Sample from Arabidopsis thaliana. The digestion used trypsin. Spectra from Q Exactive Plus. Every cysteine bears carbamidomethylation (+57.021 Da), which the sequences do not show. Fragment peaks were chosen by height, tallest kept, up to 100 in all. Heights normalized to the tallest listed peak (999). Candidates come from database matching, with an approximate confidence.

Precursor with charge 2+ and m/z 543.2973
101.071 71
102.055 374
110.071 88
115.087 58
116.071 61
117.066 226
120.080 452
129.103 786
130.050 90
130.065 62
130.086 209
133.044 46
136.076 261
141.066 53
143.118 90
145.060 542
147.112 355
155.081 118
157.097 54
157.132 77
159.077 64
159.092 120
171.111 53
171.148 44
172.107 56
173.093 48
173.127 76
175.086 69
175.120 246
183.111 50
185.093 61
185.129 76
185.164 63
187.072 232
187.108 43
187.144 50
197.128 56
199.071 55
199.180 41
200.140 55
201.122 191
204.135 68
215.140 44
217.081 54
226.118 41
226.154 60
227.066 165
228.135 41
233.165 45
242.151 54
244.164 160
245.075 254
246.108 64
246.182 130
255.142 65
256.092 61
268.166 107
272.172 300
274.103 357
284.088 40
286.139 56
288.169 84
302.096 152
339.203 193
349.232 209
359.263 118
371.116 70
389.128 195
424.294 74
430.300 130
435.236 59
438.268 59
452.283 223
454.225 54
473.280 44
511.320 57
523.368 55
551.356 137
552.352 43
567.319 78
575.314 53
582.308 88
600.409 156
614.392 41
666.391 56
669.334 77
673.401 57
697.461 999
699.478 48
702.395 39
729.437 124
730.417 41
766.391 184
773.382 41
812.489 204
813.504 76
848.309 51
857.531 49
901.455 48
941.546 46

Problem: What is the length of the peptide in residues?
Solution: 11 residues.

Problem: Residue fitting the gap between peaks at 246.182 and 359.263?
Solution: The separation is 113.081, consistent with leucine or isoleucine (L/I) at residue mass 113.084.

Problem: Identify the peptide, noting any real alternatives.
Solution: SGEDPGLALVK (confidence 99%)

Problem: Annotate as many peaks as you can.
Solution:
102.055 E immonium
117.066 a(2)+
129.103 y(1)-H2O+
130.086 y(1)-NH3+
145.060 b(2)+
147.112 y(1)+
242.151 int GLA
246.108 a(3)+
246.182 y(2)+
256.092 b(3)-H2O+
268.166 int PGL
274.103 b(3)+
284.088 int GED-H2O
302.096 int GED
339.203 int PGLA
349.232 y(7)++
359.263 y(3)+
371.116 b(4)-H2O+
389.128 b(4)+
430.300 y(4)+
452.283 int PGLAL
551.356 int PGLALV
600.409 y(6)+
697.461 y(7)+
812.489 y(8)+
941.546 y(9)+

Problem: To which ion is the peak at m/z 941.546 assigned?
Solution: The signal at m/z 941.546 is annotated y(9)+: the last 9 residues (EDPGLALVK), charge 1+.